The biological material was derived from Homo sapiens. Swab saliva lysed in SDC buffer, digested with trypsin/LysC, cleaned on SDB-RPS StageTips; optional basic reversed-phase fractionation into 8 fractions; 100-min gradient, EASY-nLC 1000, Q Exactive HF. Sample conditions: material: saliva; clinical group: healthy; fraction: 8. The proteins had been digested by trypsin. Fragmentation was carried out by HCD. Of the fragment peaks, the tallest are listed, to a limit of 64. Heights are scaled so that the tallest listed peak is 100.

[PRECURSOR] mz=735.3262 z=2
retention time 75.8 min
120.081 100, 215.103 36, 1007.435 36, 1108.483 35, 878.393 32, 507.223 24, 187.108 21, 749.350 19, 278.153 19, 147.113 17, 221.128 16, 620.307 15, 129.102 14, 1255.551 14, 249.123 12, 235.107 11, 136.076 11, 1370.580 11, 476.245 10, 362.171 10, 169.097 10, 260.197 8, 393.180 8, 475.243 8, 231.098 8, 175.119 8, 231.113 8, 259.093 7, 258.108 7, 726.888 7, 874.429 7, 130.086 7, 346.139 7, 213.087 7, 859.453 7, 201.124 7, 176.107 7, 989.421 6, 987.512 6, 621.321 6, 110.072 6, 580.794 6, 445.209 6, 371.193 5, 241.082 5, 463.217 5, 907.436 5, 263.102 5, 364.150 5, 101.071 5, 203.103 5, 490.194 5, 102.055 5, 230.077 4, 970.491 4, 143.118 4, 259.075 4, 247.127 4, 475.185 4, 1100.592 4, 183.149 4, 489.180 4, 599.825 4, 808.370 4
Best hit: VDFTEEEINN[+0.9840]MK - 98%
Molecular formula: C62H96N14O25S
Backbone bonds with an ion: 11 of 11
Protein match: Ras GTPase-activating-like protein IQGAP1 (IQGAP1, P46940)
Residues: 175-186
Measured neutral mass: 1468.638 Da
Peak annotations:
120.081 100 (Imm-F), 215.103 36 (b(2)), 1007.435 36 (y(8)), 1108.483 35 (y(9)), 878.393 32 (y(7)), 507.223 24 (y(4)), 187.108 21 (a(2)), 749.350 19 (y(6)), 278.153 19 (y(2)), 147.113 17 (y(1)), 221.128 16 (internal-FT-CO), 620.307 15 (y(5)), 129.102 14 (y(1)-H2O), 1255.551 14 (y(10)), 249.123 12 (internal-FT), 235.107 11 (internal-DF-CO), 136.076 11 (n/a), 1370.580 11 (y(11)), 476.245 10 (n/a), 362.171 10 (b(3)), 169.097 10 (n/a), 260.197 8 (n/a), 393.180 8 (y(3)), 475.243 8 (n/a), 231.098 8 (internal-TE), 175.119 8 (n/a), 231.113 8 (internal-FT-H2O), 259.093 7 (internal-EE), 258.108 7 (n/a), 726.888 7 (n/a), 874.429 7 (n/a), 130.086 7 (y(1)-NH3), 346.139 7 (internal-DFT-H2O), 213.087 7 (internal-TE-H2O), 859.453 7 (n/a), 201.124 7 (n/a), 176.107 7 (n/a), 989.421 6 (y(8)-H2O), 987.512 6 (n/a), 621.321 6 (n/a), 110.072 6 (n/a), 580.794 6 (n/a), 445.209 6 (b(4)-H2O), 371.193 5 (n/a), 241.082 5 (internal-EE-H2O), 463.217 5 (b(4)), 907.436 5 (n/a), 263.102 5 (internal-DF), 364.150 5 (internal-DFT), 101.071 5 (n/a), 203.103 5 (internal-TE-CO), 490.194 5 (y(4)-NH3), 102.055 5 (Imm-E), 230.077 4 (internal-NN[+0.9840]), 970.491 4 (n/a), 143.118 4 (n/a), 259.075 4 (n/a), 247.127 4 (n/a), 475.185 4 (n/a), 1100.592 4 (n/a), 183.149 4 (n/a), 489.180 4 (internal-TEEE), 599.825 4 (n/a), 808.370 4 (n/a)